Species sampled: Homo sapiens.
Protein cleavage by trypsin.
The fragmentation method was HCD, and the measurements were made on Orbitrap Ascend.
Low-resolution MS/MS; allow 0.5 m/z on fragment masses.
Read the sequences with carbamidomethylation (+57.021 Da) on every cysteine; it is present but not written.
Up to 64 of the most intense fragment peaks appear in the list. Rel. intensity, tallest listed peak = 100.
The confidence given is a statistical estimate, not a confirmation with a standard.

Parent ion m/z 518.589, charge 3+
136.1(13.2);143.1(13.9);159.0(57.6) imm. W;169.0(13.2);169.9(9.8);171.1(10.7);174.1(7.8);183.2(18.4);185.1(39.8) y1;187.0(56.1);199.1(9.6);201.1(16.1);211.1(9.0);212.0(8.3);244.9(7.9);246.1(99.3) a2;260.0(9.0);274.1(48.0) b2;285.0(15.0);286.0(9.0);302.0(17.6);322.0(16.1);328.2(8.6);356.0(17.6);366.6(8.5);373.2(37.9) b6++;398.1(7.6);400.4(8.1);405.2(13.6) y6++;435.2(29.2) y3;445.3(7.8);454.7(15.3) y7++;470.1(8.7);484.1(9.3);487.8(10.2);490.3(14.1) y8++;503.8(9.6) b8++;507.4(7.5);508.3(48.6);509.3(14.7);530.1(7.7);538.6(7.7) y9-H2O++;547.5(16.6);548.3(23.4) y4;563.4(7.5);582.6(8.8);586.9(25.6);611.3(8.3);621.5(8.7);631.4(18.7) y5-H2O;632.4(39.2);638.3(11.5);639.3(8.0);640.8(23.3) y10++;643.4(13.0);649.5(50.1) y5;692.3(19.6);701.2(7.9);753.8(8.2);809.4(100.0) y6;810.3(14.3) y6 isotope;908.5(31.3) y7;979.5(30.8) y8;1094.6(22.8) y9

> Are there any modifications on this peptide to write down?
Yes, list a heavy SILAC label on R12.

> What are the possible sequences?
SWWDAVCTLIHR[Label:13C(6)15N(4)] (high, 99%)